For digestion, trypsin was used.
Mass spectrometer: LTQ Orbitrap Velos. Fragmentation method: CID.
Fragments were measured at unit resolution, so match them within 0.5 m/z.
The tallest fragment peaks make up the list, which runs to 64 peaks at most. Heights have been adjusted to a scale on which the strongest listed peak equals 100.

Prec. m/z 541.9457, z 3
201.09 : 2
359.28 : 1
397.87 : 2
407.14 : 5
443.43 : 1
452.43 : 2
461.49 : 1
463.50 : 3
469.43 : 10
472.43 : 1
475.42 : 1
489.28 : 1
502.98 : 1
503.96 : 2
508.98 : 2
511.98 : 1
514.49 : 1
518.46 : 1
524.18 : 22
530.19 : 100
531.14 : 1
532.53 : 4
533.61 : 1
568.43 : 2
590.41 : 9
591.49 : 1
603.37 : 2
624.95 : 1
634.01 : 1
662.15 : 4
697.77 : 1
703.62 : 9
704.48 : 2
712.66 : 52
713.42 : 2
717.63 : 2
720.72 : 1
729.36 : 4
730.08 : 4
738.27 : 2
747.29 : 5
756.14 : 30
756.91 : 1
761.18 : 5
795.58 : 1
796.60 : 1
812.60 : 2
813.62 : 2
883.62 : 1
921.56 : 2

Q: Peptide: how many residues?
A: Length: 14 residues.

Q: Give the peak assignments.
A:
  590.41 y5
  662.15 y11++
  712.66 y12++
  756.14 y13++
  201.09 b2
  524.18 y9-H2O++
  469.43 y12-H2O+++
  508.98 b9-H2O++
  703.62 y6 or y12-H2O++
  591.49 y5 iso1

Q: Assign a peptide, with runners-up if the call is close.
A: ISTEKFNTIDQAEK
Est. probability: 0.99

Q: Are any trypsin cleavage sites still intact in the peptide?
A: 1; cleavage was missed after K5.

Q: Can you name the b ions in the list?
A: b2.

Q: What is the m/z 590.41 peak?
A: You are looking at y5 at m/z 590.41, which corresponds to the last 5 residues (DQAEK), charge 1+.